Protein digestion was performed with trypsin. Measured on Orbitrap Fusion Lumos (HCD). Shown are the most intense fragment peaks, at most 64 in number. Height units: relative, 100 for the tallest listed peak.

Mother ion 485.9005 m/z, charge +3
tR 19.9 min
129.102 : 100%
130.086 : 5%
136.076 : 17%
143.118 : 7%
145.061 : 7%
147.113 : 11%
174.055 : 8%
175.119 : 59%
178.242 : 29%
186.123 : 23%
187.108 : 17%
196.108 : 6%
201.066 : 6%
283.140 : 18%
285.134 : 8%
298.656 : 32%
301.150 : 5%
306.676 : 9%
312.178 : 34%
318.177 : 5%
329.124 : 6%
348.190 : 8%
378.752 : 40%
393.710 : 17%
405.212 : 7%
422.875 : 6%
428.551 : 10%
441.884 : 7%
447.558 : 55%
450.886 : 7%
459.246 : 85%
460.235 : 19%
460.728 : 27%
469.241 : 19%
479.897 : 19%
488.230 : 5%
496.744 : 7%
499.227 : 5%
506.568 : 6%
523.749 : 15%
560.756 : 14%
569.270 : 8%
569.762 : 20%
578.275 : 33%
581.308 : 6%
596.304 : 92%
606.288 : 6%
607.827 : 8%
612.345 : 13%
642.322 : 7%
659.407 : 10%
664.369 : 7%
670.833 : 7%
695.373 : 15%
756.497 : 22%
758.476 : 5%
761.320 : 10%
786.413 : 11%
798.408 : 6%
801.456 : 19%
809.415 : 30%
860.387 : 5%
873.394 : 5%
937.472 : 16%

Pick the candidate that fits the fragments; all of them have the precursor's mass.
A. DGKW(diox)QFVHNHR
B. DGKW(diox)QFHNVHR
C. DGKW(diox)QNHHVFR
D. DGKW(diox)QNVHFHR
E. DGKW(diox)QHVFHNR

Selected: D, DGKW(diox)QNVHFHR. Matching b and y ions: 10 for A, 10 for B, 12 for C, 18 for D and 9 for E.

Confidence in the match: 90%
Explained peaks: 596.304: y4, 459.246: y3, 175.119: y1, 447.558: y10³⁺, 312.178: y2, 578.275: y8²⁺, 298.656: y4²⁺, 809.415: y6, 460.728: y7-NH3²⁺, 186.123: int GK, 569.762: y8-NH3²⁺, 469.241: y7²⁺, 479.897: p-H2O³⁺, 283.140: b3-H2O, 937.472: y7, 695.373: y5, 428.551: y9³⁺, 761.320: b6, 348.190: y5²⁺, 285.134: int HF, 145.061: a2, 642.322: y9²⁺, 670.833: y10²⁺, 405.212: y6²⁺, 860.387: b7, 301.150: b3, 499.227: b8²⁺